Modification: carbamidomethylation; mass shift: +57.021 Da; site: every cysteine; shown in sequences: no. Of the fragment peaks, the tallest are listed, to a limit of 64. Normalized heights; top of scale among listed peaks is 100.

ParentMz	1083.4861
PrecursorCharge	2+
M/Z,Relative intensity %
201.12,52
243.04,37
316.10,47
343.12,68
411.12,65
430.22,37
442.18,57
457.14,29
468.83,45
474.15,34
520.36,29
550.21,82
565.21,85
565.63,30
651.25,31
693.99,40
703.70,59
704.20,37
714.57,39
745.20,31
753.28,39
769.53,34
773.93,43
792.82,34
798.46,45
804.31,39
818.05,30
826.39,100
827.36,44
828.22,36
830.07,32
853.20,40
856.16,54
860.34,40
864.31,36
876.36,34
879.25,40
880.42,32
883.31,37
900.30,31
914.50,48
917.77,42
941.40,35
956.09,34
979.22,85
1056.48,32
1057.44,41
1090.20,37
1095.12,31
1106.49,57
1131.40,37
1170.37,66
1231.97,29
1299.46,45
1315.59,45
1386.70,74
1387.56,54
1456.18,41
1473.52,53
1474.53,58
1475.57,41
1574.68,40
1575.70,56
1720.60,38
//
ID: EVSIYTSSENDDNFFGSVR
ID confidence: confident
Mods: none | Molecular formula: C93H136N24O36 | Error: +1.3 ppm | Explained intensity: 31% | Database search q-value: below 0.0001 | Organism: Trichodesmium erythraeum
What each peak is: a2 201.12; b3 316.10; b4-18 411.12; y5 565.21; y12^2 693.99; y7 826.39; y7 iso1 827.36; y8 941.40; y9 1056.48; y10 1170.37; y11 1299.46; y12 1386.70; y12 iso1 1387.56; y13 1473.52; y13 iso1 1474.53; y14 1574.68

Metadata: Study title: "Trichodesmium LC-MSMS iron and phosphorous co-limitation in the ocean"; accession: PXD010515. Organism(s): Trichodesmium erythraeum IMS101. Sample conditions: strain: IMS101. Peptides were generated by digestion with trypsin. Instrument: Orbitrap Fusion. Fragment masses are of low resolution, good to about 0.5 m/z.